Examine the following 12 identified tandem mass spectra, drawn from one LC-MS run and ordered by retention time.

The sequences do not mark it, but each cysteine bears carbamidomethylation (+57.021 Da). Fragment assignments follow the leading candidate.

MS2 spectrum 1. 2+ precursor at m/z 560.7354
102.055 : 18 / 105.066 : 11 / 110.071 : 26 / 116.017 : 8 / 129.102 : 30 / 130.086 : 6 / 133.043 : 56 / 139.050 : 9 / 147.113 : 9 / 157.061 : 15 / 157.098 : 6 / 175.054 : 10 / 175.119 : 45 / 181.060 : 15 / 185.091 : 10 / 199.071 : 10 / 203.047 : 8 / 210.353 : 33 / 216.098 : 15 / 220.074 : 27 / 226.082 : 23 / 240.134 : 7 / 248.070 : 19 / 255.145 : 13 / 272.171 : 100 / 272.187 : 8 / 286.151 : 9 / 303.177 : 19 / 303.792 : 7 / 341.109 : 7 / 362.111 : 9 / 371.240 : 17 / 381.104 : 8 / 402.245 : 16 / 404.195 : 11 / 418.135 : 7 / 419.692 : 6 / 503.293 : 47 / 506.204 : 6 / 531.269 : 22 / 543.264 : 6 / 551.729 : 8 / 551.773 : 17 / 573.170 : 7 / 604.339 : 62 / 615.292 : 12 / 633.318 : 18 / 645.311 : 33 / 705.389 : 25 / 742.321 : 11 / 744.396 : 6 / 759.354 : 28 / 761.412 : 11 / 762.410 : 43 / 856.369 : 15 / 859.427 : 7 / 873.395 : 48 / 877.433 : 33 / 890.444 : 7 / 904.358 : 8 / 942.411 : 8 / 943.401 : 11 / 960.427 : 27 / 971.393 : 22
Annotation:
- 133.043: a1
- 175.119: y1
- 220.074: a2
- 248.070: b2
- 255.145: y2-NH3
- 272.171: y2
- 362.111: b3
- 371.240: y3
- 531.269: y4
- 551.729: p-H2O²⁺
- 573.170: b5-NH3
- 645.311: y5
- 742.321: y6-NH3
- 759.354: y6
- 856.369: y7-NH3
- 873.395: y7
- 942.411: y8-H2O
- 943.401: y8-NH3
- 960.427: y8
Possible identities:
- CSNNNCVPR | 0.99
Observed mass: 1119.456 Da

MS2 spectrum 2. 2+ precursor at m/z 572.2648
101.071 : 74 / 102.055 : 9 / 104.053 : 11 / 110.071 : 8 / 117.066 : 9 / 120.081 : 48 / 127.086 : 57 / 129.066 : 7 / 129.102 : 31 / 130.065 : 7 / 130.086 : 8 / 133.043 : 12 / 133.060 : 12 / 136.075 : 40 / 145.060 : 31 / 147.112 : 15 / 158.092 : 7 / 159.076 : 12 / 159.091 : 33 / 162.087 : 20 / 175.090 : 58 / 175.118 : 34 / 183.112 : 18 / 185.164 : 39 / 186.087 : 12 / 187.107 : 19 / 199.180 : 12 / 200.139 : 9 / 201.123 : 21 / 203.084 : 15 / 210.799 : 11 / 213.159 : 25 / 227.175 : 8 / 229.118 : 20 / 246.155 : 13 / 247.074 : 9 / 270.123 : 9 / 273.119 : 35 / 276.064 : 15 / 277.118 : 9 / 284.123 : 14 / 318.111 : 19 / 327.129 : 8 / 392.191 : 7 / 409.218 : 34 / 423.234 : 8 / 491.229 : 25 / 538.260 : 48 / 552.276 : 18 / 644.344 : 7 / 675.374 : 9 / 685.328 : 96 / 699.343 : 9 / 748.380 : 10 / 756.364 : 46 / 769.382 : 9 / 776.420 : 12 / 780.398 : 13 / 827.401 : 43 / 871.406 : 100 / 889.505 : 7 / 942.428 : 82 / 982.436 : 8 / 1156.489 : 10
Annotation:
- 101.071: imm(Q)
- 102.055: imm(E)
- 117.066: a2
- 120.081: imm(F)
- 136.075: imm(Y)
- 145.060: b2
- 158.092: y1-NH3
- 159.091: imm(W)
- 175.118: y1
- 246.155: y2
- 273.119: b3
- 392.191: y3-NH3
- 409.218: y3
- 491.229: y7-H2O²⁺
- 538.260: y4
- 685.328: y5
- 871.406: y6
- 982.436: y7-NH3
Possible identities:
- SGQWFEYAR | 0.99
Observed mass: 1142.515 Da
Likely co-fragmented peptide: AMDAGFETFR, charge 2, m/z 572.76; its peaks: b2 203.084, b3 318.111, y3 423.234, y4 552.276, y5 699.343, y6 756.364, y7 827.401, y8 942.428

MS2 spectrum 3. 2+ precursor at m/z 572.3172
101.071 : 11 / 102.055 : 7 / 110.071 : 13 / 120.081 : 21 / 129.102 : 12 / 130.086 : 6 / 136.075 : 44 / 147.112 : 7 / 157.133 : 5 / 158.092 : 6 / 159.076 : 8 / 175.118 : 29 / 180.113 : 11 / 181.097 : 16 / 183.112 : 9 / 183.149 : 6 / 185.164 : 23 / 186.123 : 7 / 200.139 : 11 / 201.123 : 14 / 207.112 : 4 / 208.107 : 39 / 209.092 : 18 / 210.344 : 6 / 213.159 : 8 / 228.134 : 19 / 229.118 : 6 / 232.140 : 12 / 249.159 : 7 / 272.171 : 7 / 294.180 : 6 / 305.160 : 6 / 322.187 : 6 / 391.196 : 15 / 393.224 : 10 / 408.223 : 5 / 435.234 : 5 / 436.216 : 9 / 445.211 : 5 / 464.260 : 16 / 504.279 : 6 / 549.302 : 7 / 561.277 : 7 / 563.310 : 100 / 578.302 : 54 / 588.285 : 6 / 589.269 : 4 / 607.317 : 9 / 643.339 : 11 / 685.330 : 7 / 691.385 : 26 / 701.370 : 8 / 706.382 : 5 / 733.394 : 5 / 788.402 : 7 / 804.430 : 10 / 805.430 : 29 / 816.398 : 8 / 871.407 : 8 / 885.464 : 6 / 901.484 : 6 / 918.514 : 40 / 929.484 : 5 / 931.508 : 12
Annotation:
- 101.071: a1
- 120.081: imm(F)
- 158.092: y1-NH3
- 175.118: y1
- 200.139: LN-CO internal
- 208.107: b2-H2O
- 209.092: b2-NH3
- 228.134: LN internal
- 305.160: y2-NH3
- 322.187: y2
- 393.224: y3
- 435.234: b4-H2O
- 436.216: b4-NH3
- 464.260: y4
- 549.302: b5-NH3
- 561.277: y5-NH3
- 563.310: p-H2O²⁺
- 578.302: y5
- 691.385: y6
- 733.394: b7-H2O
- 788.402: y7-NH3
- 804.430: b8-H2O
- 805.430: y7
- 901.484: y8-NH3
- 918.514: y8
Possible identities:
- QPLNINAAFR | 0.99
Observed mass: 1142.620 Da

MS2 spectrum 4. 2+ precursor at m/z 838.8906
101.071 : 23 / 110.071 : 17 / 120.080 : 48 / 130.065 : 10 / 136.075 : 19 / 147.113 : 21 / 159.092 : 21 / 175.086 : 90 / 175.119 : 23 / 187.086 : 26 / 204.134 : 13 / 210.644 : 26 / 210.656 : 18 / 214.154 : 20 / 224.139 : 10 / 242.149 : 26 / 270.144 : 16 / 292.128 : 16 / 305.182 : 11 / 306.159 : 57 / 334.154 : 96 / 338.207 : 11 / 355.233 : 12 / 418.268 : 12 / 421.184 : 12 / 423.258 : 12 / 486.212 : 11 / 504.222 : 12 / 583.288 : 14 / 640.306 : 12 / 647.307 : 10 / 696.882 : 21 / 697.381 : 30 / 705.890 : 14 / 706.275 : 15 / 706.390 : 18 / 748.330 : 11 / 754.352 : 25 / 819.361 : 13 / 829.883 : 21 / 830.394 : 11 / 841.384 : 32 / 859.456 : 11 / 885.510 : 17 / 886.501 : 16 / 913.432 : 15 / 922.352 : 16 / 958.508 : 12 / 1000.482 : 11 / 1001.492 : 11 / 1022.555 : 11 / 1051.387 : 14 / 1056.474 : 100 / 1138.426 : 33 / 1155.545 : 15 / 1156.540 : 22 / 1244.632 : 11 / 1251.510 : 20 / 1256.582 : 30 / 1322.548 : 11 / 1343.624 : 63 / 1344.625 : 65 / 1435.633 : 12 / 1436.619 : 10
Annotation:
- 101.071: a1
- 175.119: y1
- 214.154: a2
- 224.139: b2-H2O
- 242.149: b2
- 338.207: b3-NH3
- 355.233: b3
- 829.883: p-H2O²⁺
- 922.352: y7
- 1051.387: y8
- 1138.426: y9
- 1251.510: y10
- 1322.548: y11
- 1435.633: y12
Possible identities:
- QLLALSEAEEECER | 0.99
Observed mass: 1675.767 Da

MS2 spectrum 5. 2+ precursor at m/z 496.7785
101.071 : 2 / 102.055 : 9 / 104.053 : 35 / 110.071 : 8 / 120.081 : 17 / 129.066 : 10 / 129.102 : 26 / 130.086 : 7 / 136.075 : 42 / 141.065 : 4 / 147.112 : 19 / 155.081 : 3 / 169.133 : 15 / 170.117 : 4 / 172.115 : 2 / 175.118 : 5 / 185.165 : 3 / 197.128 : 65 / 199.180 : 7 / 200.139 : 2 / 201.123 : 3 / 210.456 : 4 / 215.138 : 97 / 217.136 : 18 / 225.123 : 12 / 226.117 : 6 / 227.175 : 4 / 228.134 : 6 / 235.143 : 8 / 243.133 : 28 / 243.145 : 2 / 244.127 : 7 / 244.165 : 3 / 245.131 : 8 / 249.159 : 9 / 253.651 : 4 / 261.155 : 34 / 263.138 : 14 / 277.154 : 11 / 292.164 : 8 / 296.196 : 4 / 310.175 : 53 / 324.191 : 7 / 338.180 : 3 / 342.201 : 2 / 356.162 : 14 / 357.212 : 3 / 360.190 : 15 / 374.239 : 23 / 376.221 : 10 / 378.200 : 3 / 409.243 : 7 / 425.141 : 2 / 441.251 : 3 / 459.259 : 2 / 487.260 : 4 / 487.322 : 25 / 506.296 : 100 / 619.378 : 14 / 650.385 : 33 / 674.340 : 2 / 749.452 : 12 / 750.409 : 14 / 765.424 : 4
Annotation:
- 102.055: a1
- 104.053: imm(M)
- 129.102: y1-H2O
- 130.086: y1-NH3
- 136.075: imm(Y)
- 147.112: y1
- 169.133: PV-CO internal
- 197.128: PV internal
- 215.138: a2
- 217.136: IM-CO internal
- 225.123: b2-H2O
- 235.143: VY-CO internal
- 243.133: b2
- 245.131: IM internal
- 253.651: y4²⁺
- 263.138: VY internal
- 292.164: y2-H2O
- 310.175: y2
- 356.162: b3-H2O
- 360.190: PVY internal
- 409.243: y3
- 441.251: MIPV internal
- 459.259: a4
- 487.260: b4
- 506.296: y4
- 619.378: y5
Possible identities:
- EIMIPVYK | 0.99
Observed mass: 991.542 Da

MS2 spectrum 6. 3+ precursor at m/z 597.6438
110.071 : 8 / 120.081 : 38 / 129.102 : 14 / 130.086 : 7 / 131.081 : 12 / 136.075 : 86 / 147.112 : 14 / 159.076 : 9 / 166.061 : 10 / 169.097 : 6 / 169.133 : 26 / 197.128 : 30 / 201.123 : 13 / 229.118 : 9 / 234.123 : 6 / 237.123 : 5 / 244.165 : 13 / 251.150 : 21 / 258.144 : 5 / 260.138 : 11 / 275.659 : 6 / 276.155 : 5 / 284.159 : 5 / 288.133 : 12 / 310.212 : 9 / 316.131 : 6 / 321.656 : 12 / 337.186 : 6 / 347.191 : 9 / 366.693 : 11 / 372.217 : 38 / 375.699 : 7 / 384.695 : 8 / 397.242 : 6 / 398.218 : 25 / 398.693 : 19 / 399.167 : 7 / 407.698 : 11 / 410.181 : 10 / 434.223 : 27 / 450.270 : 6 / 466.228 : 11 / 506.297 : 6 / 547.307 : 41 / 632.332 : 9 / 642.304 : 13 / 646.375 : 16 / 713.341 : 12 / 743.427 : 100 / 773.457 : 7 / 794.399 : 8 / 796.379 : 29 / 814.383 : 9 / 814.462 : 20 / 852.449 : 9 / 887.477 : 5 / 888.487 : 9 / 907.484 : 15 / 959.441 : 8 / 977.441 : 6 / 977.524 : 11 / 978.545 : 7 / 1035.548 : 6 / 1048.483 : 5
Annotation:
- 110.071: imm(H)
- 120.081: imm(F)
- 129.102: y1-H2O
- 130.086: y1-NH3
- 131.081: SA-CO internal
- 136.075: imm(Y)
- 147.112: y1
- 159.076: SA internal
- 169.097: AP internal
- 169.133: PV-CO internal
- 197.128: PV internal
- 201.123: IS internal
- 251.150: b2
- 258.144: y2-H2O
- 276.155: y2
- 310.212: PVI internal
- 316.131: PM(ox)A internal
- 321.656: b5²⁺
- 347.191: y3
- 372.217: y7²⁺
- 397.242: PVIS internal
- 398.218: b3
- 398.693: b7-H2O²⁺
- 407.698: b7²⁺
- 434.223: y4
- 547.307: y5
- 642.304: b5
- 646.375: y6
- 713.341: b6
- 743.427: y7
- 796.379: b7-H2O
- 814.383: b7
- 814.462: y8
- 959.441: b8-H2O
- 977.441: b8
- 977.524: y9
- 1048.483: b9
Possible identities:
- IHFPM(ox)ATYAPVISAEK | 0.99
Observed mass: 1789.910 Da

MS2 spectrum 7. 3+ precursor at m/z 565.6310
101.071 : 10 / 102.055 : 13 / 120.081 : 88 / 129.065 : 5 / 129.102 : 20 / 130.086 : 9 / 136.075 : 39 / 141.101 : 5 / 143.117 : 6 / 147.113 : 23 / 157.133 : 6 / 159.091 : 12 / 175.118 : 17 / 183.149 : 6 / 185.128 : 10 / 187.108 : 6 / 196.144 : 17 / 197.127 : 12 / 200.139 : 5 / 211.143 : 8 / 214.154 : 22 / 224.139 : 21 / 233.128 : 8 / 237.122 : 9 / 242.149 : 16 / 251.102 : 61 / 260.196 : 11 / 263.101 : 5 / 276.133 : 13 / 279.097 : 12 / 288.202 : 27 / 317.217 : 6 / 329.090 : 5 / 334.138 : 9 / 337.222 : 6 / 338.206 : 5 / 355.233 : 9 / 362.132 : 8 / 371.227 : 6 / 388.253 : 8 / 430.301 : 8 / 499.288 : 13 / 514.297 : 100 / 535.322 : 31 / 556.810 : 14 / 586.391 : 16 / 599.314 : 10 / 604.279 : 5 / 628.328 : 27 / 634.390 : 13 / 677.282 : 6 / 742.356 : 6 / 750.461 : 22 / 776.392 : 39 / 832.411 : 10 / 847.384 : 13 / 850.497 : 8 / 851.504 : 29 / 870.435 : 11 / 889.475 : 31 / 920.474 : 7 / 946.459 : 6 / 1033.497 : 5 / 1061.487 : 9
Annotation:
- 101.071: imm(Q)
- 102.055: imm(E)
- 120.081: imm(F)
- 129.102: y1-H2O
- 130.086: y1-NH3
- 147.113: y1
- 200.139: b2
- 260.196: y2
- 334.138: EFG internal
- 371.227: y3-NH3
- 388.253: y3
- 499.288: b5
- 535.322: y4
- 628.328: b6
- 634.390: y5
- 832.411: b8
- 920.474: y8
- 946.459: b9
- 1033.497: a10
- 1061.487: b10
Possible identities:
- KAEGLEFGNDVFQIK | 0.99
Observed mass: 1693.871 Da

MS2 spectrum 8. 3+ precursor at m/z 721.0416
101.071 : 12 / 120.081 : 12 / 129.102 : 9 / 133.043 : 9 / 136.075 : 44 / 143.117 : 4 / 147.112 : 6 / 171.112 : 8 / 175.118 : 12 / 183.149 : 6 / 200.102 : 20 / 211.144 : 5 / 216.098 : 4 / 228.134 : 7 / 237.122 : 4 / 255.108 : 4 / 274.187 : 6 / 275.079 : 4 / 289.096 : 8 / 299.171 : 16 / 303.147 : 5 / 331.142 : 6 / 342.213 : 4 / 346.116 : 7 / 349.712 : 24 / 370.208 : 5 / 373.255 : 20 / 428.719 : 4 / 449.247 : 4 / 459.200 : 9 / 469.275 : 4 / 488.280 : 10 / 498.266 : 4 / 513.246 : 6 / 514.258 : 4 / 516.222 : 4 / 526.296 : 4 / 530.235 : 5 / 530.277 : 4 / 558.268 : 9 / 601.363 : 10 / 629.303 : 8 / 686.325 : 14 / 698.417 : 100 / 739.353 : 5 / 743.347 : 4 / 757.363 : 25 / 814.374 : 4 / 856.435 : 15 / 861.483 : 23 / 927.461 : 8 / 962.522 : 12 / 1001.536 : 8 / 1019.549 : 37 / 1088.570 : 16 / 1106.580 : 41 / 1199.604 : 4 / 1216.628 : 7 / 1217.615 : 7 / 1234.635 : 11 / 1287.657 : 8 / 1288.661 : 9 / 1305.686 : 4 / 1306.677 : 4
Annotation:
- 101.071: imm(Q)
- 133.043: imm(C(cam))
- 136.075: imm(Y)
- 143.117: a2
- 171.112: b2
- 175.118: y1
- 183.149: PL-CO internal
- 200.102: AQ internal
- 211.144: PL internal
- 216.098: QS internal
- 228.134: GAV internal
- 274.187: y2
- 275.079: GCG internal
- 289.096: CGA internal
- 299.171: VAQ internal
- 303.147: a3
- 331.142: b3
- 346.116: GCGA internal
- 349.712: y6²⁺
- 370.208: AVAQ internal
- 373.255: y3
- 459.200: b5
- 488.280: y4
- 530.277: a6
- 558.268: b6
- 601.363: y5
- 629.303: b7
- 686.325: b8
- 698.417: y6
- 739.353: b9-H2O
- 757.363: b9
- 856.435: b10
- 861.483: y7
- 927.461: b11
- 962.522: y8
- 1001.536: y9-H2O
- 1019.549: y9
- 1088.570: y10-H2O
- 1106.580: y10
- 1216.628: y11-H2O
- 1217.615: y11-NH3
- 1234.635: y11
- 1287.657: y12-H2O
- 1288.661: y12-NH3
- 1305.686: y12
Possible identities:
- LGCGAVAGAVAQSGTYPLDVVR | 0.99
Observed mass: 2160.103 Da

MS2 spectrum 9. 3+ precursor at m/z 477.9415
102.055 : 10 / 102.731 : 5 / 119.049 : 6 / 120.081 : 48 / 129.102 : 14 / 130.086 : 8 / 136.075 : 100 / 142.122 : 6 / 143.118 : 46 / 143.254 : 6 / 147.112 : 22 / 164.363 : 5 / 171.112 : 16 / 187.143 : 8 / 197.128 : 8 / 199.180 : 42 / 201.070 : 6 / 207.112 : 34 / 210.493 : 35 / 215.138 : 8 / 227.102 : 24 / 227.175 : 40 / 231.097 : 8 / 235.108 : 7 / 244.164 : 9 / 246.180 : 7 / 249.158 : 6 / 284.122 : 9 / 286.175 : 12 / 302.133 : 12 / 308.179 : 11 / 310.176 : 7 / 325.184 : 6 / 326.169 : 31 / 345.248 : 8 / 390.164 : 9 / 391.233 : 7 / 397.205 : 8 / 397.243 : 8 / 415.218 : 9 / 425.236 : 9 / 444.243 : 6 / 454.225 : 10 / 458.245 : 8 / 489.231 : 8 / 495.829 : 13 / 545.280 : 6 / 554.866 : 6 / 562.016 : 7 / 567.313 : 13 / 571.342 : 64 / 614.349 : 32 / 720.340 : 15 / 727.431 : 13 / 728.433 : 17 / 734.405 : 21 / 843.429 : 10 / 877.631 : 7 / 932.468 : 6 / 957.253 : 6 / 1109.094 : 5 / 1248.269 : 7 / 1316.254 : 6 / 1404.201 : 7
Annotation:
- 102.055: imm(E)
- 129.102: y1-H2O
- 130.086: y1-NH3
- 136.075: imm(Y)
- 143.118: a2
- 147.112: y1
- 171.112: b2
- 246.180: y2
- 284.122: TEA-H2O internal
- 286.175: y5²⁺
- 302.133: TEA internal
- 326.169: PEV internal
- 345.248: y3
- 390.164: YPE internal
- 415.218: LTEA internal
- 425.236: PEVV internal
- 489.231: YPEV internal
- 567.313: b6-H2O
- 571.342: y5
- 734.405: y6
Possible identities:
- GILTEAIYPEVVK | 0.99
Observed mass: 1430.803 Da

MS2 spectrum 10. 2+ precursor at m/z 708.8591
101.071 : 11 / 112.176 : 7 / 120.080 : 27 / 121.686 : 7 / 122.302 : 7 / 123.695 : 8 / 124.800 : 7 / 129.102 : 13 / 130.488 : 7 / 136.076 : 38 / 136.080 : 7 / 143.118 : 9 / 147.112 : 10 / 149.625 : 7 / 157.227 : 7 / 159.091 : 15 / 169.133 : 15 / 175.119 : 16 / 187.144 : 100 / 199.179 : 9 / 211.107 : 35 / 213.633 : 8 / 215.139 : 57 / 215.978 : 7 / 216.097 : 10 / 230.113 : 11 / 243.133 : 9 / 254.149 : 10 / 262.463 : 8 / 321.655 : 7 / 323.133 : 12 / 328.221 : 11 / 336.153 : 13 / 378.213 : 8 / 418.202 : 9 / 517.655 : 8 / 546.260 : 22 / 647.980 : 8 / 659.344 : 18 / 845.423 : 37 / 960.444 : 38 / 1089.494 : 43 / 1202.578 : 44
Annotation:
- 101.071: imm(Q)
- 159.091: imm(W)
- 175.119: y1
- 187.144: a2
- 215.139: b2
- 243.133: LE internal
- 328.221: b3
- 418.202: y3
- 546.260: y4
- 659.344: y5
- 845.423: y6
- 960.444: y7
- 1089.494: y8
- 1202.578: y9
Possible identities:
- TILEDWIQENR | 0.99
Observed mass: 1415.704 Da

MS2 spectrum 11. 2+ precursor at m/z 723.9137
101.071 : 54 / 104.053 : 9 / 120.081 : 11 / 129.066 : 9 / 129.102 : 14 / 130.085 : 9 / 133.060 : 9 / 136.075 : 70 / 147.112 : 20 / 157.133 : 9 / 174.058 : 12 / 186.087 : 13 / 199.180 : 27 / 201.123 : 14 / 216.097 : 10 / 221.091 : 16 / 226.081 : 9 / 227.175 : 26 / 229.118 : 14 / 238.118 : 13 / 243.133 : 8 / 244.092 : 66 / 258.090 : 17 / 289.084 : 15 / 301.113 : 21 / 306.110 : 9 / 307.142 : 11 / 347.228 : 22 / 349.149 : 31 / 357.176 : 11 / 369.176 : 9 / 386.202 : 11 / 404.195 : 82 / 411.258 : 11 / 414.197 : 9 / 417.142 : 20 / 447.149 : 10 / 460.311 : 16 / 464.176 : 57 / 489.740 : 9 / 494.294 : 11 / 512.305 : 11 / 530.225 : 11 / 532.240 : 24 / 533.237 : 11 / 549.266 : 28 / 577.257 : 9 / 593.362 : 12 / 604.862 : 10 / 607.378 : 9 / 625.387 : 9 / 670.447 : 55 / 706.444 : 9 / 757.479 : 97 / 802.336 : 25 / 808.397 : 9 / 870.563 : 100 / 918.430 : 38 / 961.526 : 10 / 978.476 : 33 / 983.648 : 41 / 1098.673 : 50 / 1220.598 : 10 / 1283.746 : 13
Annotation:
- 101.071: imm(Q)
- 129.102: y1-H2O
- 130.085: y1-NH3
- 136.075: imm(Y)
- 147.112: y1
- 186.087: GQ internal
- 199.180: II-CO internal
- 201.123: IS internal
- 216.097: QD-CO internal
- 221.091: b2
- 227.175: II internal
- 229.118: DI internal
- 244.092: QD internal
- 301.113: GQD internal
- 347.228: y3
- 349.149: b3
- 357.176: QDI internal
- 411.258: IISP internal
- 414.197: GQDI internal
- 447.149: b4-NH3
- 460.311: y4
- 464.176: b4
- 549.266: a5
- 577.257: b5
- 604.862: y11-H2O²⁺
- 670.447: y6
- 757.479: y7
- 870.563: y8
- 983.648: y9
- 1098.673: y10
- 1283.746: y12
Possible identities:
- YGQDIISPLLTVK | 0.99
Observed mass: 1445.813 Da

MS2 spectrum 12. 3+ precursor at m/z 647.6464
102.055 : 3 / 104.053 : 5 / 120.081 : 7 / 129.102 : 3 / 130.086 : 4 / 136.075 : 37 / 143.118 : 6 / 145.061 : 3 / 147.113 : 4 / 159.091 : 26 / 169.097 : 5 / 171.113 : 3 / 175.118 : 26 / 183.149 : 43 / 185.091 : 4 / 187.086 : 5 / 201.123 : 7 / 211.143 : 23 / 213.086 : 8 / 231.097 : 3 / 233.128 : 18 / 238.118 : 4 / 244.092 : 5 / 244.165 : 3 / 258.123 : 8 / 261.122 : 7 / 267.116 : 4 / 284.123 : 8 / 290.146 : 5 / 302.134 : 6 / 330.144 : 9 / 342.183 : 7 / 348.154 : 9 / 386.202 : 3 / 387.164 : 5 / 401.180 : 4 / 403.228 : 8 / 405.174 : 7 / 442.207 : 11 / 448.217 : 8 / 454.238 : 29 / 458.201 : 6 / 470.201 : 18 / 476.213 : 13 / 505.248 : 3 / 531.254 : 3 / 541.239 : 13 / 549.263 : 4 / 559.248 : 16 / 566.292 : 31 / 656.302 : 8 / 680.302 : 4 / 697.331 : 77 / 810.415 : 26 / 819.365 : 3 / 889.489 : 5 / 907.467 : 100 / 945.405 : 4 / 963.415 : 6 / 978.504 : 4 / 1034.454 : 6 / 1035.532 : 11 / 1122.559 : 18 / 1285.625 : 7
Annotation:
- 102.055: a1
- 104.053: imm(M)
- 120.081: imm(F)
- 136.075: imm(Y)
- 145.061: SG internal
- 159.091: imm(W)
- 169.097: AP internal
- 175.118: y1
- 183.149: PI-CO internal
- 211.143: PI internal
- 213.086: b2-H2O
- 231.097: b2
- 233.128: PY-CO internal
- 258.123: AW internal
- 261.122: PY internal
- 284.123: b3-H2O
- 290.146: y2
- 302.134: b3
- 330.144: PYS-H2O internal
- 348.154: PYS internal
- 386.202: y3-NH3
- 403.228: y3
- 405.174: PYSG internal
- 454.238: y7²⁺
- 470.201: b4-H2O
- 476.213: PYSGA internal
- 505.248: PIM(ox)F internal
- 531.254: a5
- 541.239: b5-H2O
- 559.248: b5
- 656.302: b6
- 680.302: y5-NH3
- 697.331: y5
- 810.415: y6
- 819.365: b7
- 907.467: y7
- 945.405: b9-H2O
- 963.415: b9
- 978.504: y8
- 1034.454: b10
- 1035.532: y9
- 1122.559: y10
- 1285.625: y11
Possible identities:
- ETAWAPYSGAPIM(ox)FLDR | 0.99
Observed mass: 1939.917 Da

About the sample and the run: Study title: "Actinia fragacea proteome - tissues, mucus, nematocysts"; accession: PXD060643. Taxon: Actinia fragacea. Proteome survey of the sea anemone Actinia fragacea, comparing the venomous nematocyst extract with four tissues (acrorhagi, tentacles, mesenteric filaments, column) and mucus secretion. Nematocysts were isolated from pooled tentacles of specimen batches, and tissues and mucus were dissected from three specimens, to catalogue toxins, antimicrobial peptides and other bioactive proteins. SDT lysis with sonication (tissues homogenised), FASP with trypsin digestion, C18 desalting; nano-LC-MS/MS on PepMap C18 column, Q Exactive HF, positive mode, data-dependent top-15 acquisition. The sample: material: nematocysts; extract: SDT buffer protein extract, trypsin digest. Proteolysis was carried out with trypsin. Data acquired on Q Exactive HF.